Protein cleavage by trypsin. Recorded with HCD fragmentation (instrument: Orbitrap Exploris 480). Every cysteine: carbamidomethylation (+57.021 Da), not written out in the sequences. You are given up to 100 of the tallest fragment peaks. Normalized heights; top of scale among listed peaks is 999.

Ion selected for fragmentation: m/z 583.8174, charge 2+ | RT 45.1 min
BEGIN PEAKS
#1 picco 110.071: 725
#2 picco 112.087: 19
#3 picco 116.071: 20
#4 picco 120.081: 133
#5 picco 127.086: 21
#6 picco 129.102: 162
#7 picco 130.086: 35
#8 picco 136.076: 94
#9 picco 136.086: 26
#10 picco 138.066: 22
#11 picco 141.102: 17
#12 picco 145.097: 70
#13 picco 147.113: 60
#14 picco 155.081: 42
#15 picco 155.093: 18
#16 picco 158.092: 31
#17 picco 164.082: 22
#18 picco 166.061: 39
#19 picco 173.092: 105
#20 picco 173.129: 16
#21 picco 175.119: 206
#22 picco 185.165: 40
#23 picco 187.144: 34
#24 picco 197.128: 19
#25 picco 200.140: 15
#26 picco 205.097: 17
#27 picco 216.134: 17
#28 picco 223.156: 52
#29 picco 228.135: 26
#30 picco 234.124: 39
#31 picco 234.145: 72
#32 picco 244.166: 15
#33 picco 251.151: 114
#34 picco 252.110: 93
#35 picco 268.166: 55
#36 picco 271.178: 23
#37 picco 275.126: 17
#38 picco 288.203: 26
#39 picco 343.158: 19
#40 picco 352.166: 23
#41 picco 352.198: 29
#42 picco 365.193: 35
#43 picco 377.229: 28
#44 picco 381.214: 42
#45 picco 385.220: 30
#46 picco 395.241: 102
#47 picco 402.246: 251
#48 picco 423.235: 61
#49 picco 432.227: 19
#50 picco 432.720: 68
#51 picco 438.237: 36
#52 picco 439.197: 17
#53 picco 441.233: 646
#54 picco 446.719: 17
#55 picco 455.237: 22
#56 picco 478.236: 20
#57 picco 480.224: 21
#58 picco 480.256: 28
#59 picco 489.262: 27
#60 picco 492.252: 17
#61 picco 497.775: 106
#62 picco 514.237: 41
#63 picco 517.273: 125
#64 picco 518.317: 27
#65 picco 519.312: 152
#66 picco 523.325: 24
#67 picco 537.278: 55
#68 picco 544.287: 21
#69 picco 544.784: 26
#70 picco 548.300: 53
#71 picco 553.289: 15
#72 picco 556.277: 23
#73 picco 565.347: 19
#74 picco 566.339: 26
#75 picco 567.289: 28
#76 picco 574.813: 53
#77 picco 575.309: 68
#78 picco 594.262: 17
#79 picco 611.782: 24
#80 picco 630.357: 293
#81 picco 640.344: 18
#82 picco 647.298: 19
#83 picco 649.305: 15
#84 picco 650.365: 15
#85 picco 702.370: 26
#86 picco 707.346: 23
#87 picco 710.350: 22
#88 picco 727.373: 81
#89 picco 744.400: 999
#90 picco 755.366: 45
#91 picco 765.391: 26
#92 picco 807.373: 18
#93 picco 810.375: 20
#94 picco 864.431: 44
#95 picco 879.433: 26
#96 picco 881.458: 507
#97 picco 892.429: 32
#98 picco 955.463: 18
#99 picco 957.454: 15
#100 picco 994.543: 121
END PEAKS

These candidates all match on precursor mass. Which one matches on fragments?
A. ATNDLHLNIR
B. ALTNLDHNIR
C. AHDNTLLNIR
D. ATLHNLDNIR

D, i.e. ATLHNLDNIR.

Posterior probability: 0.99
Matched peaks: 175.119 is y1 | 288.203 is y2 | 402.246 is y3 | 517.273 is y4 | 630.357 is y5 | 744.400 is y6 | 881.458 is y7 | 441.233 is y7^2+ | 994.543 is y8 | 497.775 is y8^2+ | 548.300 is y9^2+ | 173.092 is b2 | 423.235 is b4 | 537.278 is b5 | 650.365 is b6 | 765.391 is b7 | 879.433 is b8 | 158.092 is y1-17 | 271.178 is y2-17 | 385.220 is y3-17 | 727.373 is y6-17 | 864.431 is y7-17 | 432.227 is y7-18^2+ | 432.720 is y7-17^2+ | 489.262 is y8-17^2+ | 155.081 is b2-18 | 268.166 is b3-18 | 145.097 is a2 | 395.241 is a4 | 574.813 is precursor-18^2+ | 575.309 is precursor-17^2+ | 200.140 is int(NL-28) | 223.156 is int(LH-28) | 228.135 is int(NL) | 251.151 is int(LH) | 252.110 is int(HN) | 352.198 is int(TLH) | 365.193 is int(LHN) | 480.224 is int(HNLD) | 110.071 is H immonium | 112.087 is R-17 immonium